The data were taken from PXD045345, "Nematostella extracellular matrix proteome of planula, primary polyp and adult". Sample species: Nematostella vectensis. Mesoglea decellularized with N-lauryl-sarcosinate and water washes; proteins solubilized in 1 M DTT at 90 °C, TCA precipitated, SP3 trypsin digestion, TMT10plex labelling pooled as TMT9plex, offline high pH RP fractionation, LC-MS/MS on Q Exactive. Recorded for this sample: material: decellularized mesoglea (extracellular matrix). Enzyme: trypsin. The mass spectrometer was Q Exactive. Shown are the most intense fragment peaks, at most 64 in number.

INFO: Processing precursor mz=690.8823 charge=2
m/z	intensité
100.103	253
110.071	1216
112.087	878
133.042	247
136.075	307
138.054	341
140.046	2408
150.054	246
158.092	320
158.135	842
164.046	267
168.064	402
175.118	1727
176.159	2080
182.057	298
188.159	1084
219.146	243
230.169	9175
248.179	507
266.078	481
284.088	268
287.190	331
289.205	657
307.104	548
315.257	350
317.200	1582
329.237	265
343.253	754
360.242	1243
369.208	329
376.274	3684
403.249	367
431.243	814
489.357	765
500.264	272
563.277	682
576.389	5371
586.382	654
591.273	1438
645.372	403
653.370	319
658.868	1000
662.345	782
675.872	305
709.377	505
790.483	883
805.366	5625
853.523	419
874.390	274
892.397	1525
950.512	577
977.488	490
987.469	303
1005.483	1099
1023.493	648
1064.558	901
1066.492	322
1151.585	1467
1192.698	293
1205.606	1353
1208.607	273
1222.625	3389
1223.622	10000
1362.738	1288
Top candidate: (tmt)-SNC(cam)VDSLK(tmt) (99%)
Mods: a TMT 6/10/11-plex tag on the N-terminus, carbamidomethylation on C3 and a TMT 6/10/11-plex tag on K8 | Cleavages seen: 6 of 7 | Order not shown by the fragments: V4-D5
Fragment ions: y1 at 376.274; y2 at 489.357; y3 at 576.389; y5 at 790.483; y6 at 950.512; y7 at 1064.558; b1 at 317.200; b2 at 431.243; b3 at 591.273; b5 at 805.366; b6 at 892.397; b7 at 1005.483; b6-H2O at 874.390; b7-H2O at 987.469; a1 at 289.205; a2 at 403.249; a3 at 563.277; a7 at 977.488; Imm-C(cam) at 133.042; intact tag at 230.169